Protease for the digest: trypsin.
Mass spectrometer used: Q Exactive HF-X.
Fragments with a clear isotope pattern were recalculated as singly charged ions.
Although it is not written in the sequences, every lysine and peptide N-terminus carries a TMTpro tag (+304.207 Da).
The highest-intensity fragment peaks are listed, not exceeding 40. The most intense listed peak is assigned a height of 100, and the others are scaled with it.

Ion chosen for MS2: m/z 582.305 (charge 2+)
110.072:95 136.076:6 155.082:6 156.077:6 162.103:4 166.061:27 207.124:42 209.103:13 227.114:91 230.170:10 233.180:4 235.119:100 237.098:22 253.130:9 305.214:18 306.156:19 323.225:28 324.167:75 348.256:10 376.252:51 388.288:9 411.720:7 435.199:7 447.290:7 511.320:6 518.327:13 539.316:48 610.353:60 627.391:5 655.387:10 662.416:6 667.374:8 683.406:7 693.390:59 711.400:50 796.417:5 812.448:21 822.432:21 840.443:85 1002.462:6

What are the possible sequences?
1. AYATEPHA - 99%

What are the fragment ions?
235.119  int. PH
110.072  immonium H
227.114  y2
840.443  b5
324.167  y3
610.353  b3
693.390  b4-H2O
376.252  b1
711.400  b4
539.316  b2
207.124  int. PH-CO
822.432  b5-H2O
812.448  a5
306.156  y3-H2O
305.214  whole tag
209.103  y2-H2O
348.256  a1
683.406  a4
435.199  y4-H2O
511.320  a2
136.076  immonium Y